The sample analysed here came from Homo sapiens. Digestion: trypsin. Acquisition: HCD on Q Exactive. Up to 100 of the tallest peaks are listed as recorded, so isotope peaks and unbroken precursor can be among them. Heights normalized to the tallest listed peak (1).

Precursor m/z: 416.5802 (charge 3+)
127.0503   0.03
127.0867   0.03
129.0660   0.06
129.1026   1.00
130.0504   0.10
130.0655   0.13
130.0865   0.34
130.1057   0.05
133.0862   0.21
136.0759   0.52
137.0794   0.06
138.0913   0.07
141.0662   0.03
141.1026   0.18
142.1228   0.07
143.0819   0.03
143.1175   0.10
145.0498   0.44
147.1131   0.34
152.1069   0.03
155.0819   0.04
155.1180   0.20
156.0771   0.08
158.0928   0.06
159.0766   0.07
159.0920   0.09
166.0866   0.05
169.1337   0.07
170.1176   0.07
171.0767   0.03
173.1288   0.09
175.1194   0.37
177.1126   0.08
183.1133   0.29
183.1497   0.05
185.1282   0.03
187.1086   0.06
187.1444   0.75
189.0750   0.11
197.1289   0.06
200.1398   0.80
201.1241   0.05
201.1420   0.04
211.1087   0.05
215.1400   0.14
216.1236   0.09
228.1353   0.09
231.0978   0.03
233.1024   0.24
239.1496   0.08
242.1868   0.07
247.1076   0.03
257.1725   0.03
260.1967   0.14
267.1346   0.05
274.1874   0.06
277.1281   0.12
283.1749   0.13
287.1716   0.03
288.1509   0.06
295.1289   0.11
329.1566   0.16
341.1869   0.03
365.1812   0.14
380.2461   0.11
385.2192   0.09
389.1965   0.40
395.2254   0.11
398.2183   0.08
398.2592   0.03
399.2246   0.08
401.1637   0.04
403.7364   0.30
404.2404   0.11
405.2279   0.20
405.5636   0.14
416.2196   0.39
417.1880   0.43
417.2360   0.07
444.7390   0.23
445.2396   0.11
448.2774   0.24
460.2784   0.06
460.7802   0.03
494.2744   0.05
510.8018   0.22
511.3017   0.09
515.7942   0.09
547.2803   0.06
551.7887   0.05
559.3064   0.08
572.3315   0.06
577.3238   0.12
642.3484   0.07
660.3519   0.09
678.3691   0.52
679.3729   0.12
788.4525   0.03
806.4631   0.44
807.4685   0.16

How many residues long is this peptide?
It contains 11 residues.

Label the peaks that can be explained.
| m/z | ion |
|---|---|
| 129.10 | y1-H2O+ |
| 130.09 | y1-NH3+ |
| 147.11 | y1+ |
| 200.14 | a2+ |
| 201.14 | a2+ 13C |
| 211.11 | b2-NH3+ |
| 228.14 | b2+ |
| 242.19 | y2-H2O+ |
| 260.20 | y2+ |
| 395.23 | y7-NH3++ |
| 403.74 | y7++ |
| 404.24 | y7++ 13C |
| 448.28 | y4+ |
| 460.28 | y8++ |
| 460.78 | y8++ 13C |
| 510.80 | y9++ |
| 511.30 | y9++ 13C |
| 559.31 | y5-H2O+ |
| 577.32 | y5+ |
| 660.35 | y6-H2O+ |
| 678.37 | y6+ |
| 679.37 | y6+ 13C |
| 788.45 | y7-H2O+ |
| 806.46 | y7+ |
| 807.47 | y7+ 13C |

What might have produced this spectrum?
  NLTIKTESTLK (0.99)